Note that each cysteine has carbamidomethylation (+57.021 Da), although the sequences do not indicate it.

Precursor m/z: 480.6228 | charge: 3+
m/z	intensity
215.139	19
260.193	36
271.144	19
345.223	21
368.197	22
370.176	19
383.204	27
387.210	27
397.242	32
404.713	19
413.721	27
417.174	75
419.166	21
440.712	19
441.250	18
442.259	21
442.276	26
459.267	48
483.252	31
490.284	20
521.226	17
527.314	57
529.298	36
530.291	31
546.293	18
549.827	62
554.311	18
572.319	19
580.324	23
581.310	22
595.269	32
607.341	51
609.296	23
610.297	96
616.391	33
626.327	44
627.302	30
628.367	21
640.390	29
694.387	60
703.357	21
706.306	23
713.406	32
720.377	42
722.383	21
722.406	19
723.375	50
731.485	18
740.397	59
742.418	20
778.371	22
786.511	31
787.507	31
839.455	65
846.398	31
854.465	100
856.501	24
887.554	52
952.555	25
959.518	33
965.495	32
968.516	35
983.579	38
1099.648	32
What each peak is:
260.193  y2
786.511  y7
887.554  y8
549.827  y10++
968.516  b9
983.579  y9-H2O
787.507  y7 isotope
Candidate sequences:
1) VKNPNTGKEIVIK | 90%
Mods: none
Elemental formula: C64H114N18O19
Mass error: -2.9 ppm
Share of listed intensity explained: 13%
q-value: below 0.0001
Taxon: Escherichia coli
Order not shown by the fragments: V1-N3, P4-N5, G7-E9, I10-V11, I12-K13

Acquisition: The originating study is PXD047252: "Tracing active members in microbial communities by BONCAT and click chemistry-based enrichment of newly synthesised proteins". The study covers Saccharomyces cerevisiae and Escherichia coli str. K-12 substr. W3110. Recorded for this sample: extract: newly synthesised protein eluate (amino acid-blocked streptavidin beads). The proteins had been digested by trypsin. What were the spectra measured on? Bruker Daltonics timsTOF series.